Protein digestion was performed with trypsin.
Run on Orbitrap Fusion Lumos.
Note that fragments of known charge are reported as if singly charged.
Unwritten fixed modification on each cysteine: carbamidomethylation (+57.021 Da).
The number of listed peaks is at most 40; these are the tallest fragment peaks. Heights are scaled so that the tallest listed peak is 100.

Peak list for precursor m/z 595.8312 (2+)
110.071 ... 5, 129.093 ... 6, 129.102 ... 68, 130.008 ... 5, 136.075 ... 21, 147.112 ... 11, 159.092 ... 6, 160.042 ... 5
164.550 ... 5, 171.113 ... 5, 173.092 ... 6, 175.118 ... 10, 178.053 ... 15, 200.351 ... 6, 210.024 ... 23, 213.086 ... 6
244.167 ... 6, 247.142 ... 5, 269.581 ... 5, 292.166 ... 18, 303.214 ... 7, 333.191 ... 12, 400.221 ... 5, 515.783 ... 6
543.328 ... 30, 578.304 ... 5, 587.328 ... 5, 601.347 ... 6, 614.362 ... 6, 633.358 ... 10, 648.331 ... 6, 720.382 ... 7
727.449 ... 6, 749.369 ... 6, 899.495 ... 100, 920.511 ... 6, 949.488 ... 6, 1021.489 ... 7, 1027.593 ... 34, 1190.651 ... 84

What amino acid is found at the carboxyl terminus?
That is lysine (K).

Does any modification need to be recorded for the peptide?
Modifications to report: none.

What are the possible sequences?
YKGDLAPLWK (firm, 99%)

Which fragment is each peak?
- y1-H2O+, 129.102
- immonium Y, 136.075
- y1+, 147.112
- immonium W, 159.092
- b2+, 292.166
- y2+, 333.191
- y4+, 543.328
- y5+, 614.362
- b6+, 648.331
- y6+, 727.449
- y8+, 899.495
- y9+, 1027.593
- precursor+, 1190.651

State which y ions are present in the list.
y1, y2, y4, y5, y6, y8 and y9.